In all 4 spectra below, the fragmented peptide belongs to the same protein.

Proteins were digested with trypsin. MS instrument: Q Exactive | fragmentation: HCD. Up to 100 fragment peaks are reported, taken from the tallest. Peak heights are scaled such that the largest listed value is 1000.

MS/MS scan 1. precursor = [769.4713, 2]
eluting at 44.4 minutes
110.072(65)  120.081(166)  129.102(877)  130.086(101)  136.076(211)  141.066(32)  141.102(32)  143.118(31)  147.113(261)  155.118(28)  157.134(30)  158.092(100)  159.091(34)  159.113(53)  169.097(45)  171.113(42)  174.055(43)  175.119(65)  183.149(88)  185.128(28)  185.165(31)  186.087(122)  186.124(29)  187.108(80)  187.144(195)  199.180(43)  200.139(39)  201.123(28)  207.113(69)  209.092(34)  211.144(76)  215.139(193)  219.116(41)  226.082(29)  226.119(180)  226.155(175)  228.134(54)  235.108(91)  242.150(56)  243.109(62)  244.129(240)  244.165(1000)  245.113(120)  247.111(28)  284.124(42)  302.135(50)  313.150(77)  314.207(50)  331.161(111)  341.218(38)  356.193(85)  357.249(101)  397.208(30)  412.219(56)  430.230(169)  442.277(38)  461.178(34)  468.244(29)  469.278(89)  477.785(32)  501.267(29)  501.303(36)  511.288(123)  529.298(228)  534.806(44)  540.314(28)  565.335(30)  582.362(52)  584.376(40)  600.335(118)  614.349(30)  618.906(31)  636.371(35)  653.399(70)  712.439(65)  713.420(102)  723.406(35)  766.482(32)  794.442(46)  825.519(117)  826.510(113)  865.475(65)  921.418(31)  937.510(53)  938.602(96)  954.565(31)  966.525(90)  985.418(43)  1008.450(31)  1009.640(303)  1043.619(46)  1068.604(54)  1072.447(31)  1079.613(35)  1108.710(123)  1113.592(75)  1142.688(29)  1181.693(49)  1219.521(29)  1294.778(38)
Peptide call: VSDKVALLQNLLPK [99%]
Assigned peaks:
ion	m/z
y1 +K	147.113
y2 +P	244.165
y3 +L	357.249
y5 +NL	584.376
y6 +Q	712.439
y7 +L	825.519
y8 +L	938.602
y9 +A	1009.640
y10 +V	1108.710
y11 2+ +K	618.906
b2 +VS	187.108
b3 +D	302.135
b4 +K	430.230
b5 +V	529.298
b6 +A	600.335
b7 +L	713.420
b8 +L	826.510
b9 +Q	954.565
b9 2+	477.785
b10 +N	1068.604
b10 2+	534.806
b11 +L	1181.693
b12 +L	1294.778
y1-H2O	129.102
y1-NH3	130.086
y2-H2O	226.155
b2-H2O	169.097
b3-H2O	284.124
b4-H2O	412.219
b5-H2O	511.288
a2	159.113
a5	501.303
internal VA-CO	143.118
internal AL-CO	157.134
internal VA	171.113
internal LP-CO	183.149
internal AL	185.128
internal NL-CO	200.139
internal LP	211.144
internal NL	228.134
internal LQ	242.150
internal QN	243.109
internal DK	244.129
internal SDK-H2O	313.150
internal SDK	331.161
internal NLL	341.218
internal LQN	356.193
internal LLQN	469.278

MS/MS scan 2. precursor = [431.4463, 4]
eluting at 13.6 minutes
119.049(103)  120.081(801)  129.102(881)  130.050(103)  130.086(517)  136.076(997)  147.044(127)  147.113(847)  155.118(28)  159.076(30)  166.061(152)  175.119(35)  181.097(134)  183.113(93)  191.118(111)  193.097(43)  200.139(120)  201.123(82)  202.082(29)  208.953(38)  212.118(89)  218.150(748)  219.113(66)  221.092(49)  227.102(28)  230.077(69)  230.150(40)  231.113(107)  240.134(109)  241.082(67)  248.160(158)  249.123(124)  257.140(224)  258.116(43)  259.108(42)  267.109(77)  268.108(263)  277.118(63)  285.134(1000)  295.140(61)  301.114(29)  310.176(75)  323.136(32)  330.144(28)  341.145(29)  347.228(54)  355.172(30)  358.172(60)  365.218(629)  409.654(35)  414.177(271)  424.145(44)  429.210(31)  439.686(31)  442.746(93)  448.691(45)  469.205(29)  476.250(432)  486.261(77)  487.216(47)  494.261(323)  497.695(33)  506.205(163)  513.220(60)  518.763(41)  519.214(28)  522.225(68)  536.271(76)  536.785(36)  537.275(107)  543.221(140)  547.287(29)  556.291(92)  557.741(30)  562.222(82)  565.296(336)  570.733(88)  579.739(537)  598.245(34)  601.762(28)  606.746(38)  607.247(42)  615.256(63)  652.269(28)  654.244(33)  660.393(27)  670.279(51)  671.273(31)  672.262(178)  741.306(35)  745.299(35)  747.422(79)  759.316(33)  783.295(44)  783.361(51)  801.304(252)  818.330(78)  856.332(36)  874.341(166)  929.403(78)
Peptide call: FHEEEEKNDAEFAK [99%]
Assigned peaks:
ion	m/z
y1 +K	147.113
y2 +A	218.150
y3 +F	365.218
y3 2+	183.113
y4 +E	494.261
y5 +A	565.296
b2 +FH	285.134
b3 +E	414.177
b4 +E	543.221
b5 +E	672.262
b6 +E	801.304
b7 +K	929.403
b8 2+ +N	522.225
b9 2+ +D	579.739
b10 2+ +A	615.256
y1-H2O	129.102
y1-NH3	130.086
y2-H2O	200.139
y2-NH3	201.123
y4-H2O	476.250
y5-H2O	547.287
b6-H2O	783.295
b8-H2O 2+	513.220
b9-H2O 2+	570.733
b10-NH3 2+	606.746
a2	257.140
internal FA-CO	191.118
internal ND-CO	202.082
internal FA	219.113
internal ND	230.077
internal EF-CO	249.123
internal EF-H2O	259.108
internal HE	267.109
internal EF	277.118
internal NDA	301.114
internal KND	358.172
internal KNDA	429.210
internal EKND	487.216
imm(F)	120.081
b10-NH3 2+ iso1	607.247

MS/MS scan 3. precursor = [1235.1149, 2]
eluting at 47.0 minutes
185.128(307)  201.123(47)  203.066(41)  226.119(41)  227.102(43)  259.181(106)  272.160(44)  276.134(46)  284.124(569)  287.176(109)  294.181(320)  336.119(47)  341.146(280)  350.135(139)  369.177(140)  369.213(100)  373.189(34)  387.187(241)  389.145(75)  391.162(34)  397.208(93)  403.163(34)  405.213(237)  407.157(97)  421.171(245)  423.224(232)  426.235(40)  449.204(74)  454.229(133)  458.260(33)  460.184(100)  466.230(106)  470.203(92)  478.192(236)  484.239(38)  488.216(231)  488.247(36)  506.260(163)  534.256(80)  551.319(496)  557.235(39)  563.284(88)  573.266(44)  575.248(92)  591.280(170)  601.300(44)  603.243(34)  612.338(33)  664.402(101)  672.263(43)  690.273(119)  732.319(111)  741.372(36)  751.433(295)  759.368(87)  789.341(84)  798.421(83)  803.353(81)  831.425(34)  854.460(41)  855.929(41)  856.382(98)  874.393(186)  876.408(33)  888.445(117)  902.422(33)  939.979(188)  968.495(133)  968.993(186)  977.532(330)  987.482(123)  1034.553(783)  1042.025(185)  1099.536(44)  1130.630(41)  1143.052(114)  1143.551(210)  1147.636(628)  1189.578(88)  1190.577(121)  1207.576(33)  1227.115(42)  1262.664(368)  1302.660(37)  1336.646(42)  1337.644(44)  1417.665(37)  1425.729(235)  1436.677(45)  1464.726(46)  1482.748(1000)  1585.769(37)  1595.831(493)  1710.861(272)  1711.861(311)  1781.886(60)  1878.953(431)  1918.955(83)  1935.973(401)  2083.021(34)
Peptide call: AISDFGPADIGYDIGPESIKEFK [99%]
Assigned peaks:
ion	m/z
y2 +FK	294.181
y3 +E	423.224
y4 +K	551.319
y5 +I	664.402
y6 +S	751.433
y8 +PE	977.532
y9 +G	1034.553
y10 +I	1147.636
y11 +D	1262.664
y12 +Y	1425.729
y13 +G	1482.748
y14 +I	1595.831
y14 2+	798.421
y15 +D	1710.861
y15 2+	855.929
y16 +A	1781.886
y17 +P	1878.953
y17 2+	939.979
y18 +G	1935.973
y18 2+	968.495
y19 2+ +F	1042.025
y20 2+ +D	1099.536
y21 2+ +S	1143.052
b2 +AI	185.128
b3 +S	272.160
b4 +D	387.187
b5 +F	534.256
b6 +G	591.280
b8 +PA	759.368
b9 +D	874.393
b10 +I	987.482
y3-H2O	405.213
y13-H2O	1464.726
y18-NH3	1918.955
b4-H2O	369.177
b6-H2O	573.266
b9-H2O	856.382
b14-H2O	1417.665
a5	506.260
a6	563.284
internal IS	201.123
internal SD	203.066
internal GPA	226.119
internal PE	227.102
internal PAD	284.124
internal GYD	336.119
internal GPAD	341.146
internal SDF	350.135
internal FGPA	373.189
internal PADI	397.208
internal SDFG	407.157
internal DIGY	449.204
internal PADIG	454.229
internal ESIK	458.260
y18 2+ iso1	968.993
y21 2+ iso1	1143.551
y15 iso1	1711.861

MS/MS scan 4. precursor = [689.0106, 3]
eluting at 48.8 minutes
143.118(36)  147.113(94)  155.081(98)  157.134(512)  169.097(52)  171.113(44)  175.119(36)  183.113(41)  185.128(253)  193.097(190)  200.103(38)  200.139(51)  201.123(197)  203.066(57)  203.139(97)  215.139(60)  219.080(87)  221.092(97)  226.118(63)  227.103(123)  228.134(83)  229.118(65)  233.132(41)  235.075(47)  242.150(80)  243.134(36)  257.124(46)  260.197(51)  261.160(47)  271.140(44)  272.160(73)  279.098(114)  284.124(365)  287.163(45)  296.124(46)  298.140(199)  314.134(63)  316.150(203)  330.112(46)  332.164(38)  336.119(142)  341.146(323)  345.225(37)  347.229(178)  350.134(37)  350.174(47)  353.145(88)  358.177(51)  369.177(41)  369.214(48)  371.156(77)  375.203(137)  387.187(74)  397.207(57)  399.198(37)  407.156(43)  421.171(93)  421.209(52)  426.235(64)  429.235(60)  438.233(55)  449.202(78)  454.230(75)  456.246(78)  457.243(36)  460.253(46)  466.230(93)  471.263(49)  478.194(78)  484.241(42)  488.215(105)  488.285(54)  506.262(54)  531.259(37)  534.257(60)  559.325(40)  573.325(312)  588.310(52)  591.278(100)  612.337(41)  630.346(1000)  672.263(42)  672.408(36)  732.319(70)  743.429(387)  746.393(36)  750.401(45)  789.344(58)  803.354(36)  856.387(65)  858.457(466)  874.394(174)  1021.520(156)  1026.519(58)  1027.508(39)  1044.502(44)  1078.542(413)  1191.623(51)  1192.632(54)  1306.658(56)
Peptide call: AISDFGPADIGYDIGPESIK [99%]
Assigned peaks:
ion	m/z
y1 +K	147.113
y2 +I	260.197
y3 +S	347.229
y5 +PE	573.325
y5 2+	287.163
y6 +G	630.346
y7 +I	743.429
y8 +D	858.457
y9 +Y	1021.520
y10 +G	1078.542
y11 +I	1191.623
y12 +D	1306.658
b2 +AI	185.128
b3 +S	272.160
b4 +D	387.187
b5 +F	534.257
b6 +G	591.278
b9 +PAD	874.394
b11 +IG	1044.502
y6-H2O	612.337
y10-NH3 2+	531.259
b4-H2O	369.177
b9-H2O	856.387
a2	157.134
a5	506.262
internal IG-CO	143.118
internal GP	155.081
internal PA	169.097
internal IG	171.113
internal IS-H2O	183.113
internal GY-CO	193.097
internal IS	201.123
internal SD	203.066
internal GY	221.092
internal GPA	226.118
internal PE	227.103
internal DI	229.118
internal YD	279.098
internal PAD	284.124
internal PES-H2O	296.124
internal ISD-H2O	298.140
internal PES	314.134
internal ISD	316.150
internal GYD	336.119
internal GPAD	341.146
internal SDF	350.134
internal GPES	371.156
internal PADI	397.207
internal SDFG	407.156
internal DIGY	449.202
internal PADIG	454.230
y11 iso1	1192.632

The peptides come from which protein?
Phosphoglycerate kinase (pgk, B5Y8I0, Coprothermobacter proteolyticus).

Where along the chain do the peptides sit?
FHEEEEKNDAEFAK (120-133), VSDKVALLQNLLPK (199-212), AISDFGPADIGYDIGPESIK (281-300), AISDFGPADIGYDIGPESIKEFK (281-303).

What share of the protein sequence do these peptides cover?
That is 51 of 393 residues, so 13%.